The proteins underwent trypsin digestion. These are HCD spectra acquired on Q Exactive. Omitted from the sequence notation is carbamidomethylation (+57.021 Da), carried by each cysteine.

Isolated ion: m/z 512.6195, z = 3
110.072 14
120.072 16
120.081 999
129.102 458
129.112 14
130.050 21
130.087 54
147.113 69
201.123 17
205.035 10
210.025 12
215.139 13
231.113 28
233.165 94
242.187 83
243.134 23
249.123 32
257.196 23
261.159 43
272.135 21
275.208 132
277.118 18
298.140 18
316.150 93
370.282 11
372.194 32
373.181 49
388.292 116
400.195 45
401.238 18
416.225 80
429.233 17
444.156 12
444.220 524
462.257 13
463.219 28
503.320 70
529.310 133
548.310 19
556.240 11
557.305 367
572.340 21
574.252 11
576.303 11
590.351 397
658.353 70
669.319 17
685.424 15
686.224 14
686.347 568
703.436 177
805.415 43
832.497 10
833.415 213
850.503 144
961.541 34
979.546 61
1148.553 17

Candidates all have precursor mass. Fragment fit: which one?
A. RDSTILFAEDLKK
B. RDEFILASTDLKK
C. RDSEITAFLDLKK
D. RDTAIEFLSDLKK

RDTAIEFLSDLKK (D). b and y ions with a match: 6 for A, 6 for B, 6 for C and 15 for D.

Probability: 99%
Fragment annotation: 147.11 [y1], 275.21 [y2], 388.29 [y3], 503.32 [y4], 590.35 [y5], 703.44 [y6], 850.50 [y7], 979.55 [y8], 272.14 [b2], 373.18 [b3], 444.22 [b4], 557.31 [b5], 686.35 [b6], 833.42 [b7], 1148.55 [b10], 129.10 [y1-H2O], 130.09 [y1-NH3], 257.20 [y2-H2O], 370.28 [y3-H2O], 572.34 [y5-H2O], 685.42 [y6-H2O], 832.50 [y7-H2O], 961.54 [y8-H2O], 669.32 [b6-NH3], 129.11 [a1], 416.23 [a4], 529.31 [a5], 658.35 [a6], 805.42 [a7], 201.12 [internal-LS], 215.14 [internal-IE-CO], 233.17 [internal-FL-CO], 242.19 [internal-LK], 243.13 [internal-IE], 249.12 [internal-EF-CO], 261.16 [internal-FL], 277.12 [internal-EF], 298.14 [internal-LSD-H2O], 316.15 [internal-LSD], 429.23 [internal-LSDL], 463.22 [internal-FLSD], 120.08 [F immonium]